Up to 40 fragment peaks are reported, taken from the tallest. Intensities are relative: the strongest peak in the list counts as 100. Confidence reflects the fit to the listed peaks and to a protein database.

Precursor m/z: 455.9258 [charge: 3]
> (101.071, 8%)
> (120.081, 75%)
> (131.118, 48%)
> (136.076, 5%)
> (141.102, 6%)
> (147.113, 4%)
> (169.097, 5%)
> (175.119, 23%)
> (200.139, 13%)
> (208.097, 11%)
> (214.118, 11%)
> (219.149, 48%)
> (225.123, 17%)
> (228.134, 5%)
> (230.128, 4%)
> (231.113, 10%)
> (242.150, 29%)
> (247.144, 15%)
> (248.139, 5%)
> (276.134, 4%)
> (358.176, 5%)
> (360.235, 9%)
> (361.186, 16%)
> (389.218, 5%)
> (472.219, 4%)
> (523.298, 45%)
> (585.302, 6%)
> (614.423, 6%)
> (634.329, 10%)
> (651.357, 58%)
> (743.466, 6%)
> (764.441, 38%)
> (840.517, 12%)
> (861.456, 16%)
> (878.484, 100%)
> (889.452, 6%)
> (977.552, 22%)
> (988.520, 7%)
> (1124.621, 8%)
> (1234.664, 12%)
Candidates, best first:
* LQFVNLQYK[Carbamidomethyl]R [90%]
Modifications: carbamidomethylation on K9
Elemental formula: C63H100N18O16
Calculated monoisotopic mass: 1364.7565 Da
Share of listed intensity explained: 81%
Bond coverage: 8 of 9
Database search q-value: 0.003
Order not shown by the fragments: L1-Q2
Ion assignments: 175.119 y1, 360.235 y2, 523.298 y3, 651.357 y4, 764.441 y5, 878.484 y6, 977.552 y7, 1124.621 y8, 242.150 b2, 389.218 b3, 634.329 y4-NH3, 861.456 y6-NH3, 225.123 b2-NH3, 585.302 b5-NH3, 988.520 b8-H2O, 200.139 int NL-CO, 214.118 int VN, 219.149 int FV-CO, 228.134 int NL, 247.144 int FV, 248.139 int QF-CO, 276.134 int QF, 361.186 int FVN, 101.071 immonium Q, 120.081 immonium F, 136.076 immonium Y

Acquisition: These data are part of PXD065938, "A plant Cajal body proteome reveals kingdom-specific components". Origin (species): Nicotiana benthamiana. Sample conditions: material: leaf; extract: streptavidin-enriched biotinylated proteins; treatment: biotin labelling; method: Q Exactive HF, top7; pooled peak list. Cleavage enzyme: trypsin. Multiply charged fragments may be listed at their singly charged m/z, since the data were charge-deconvoluted.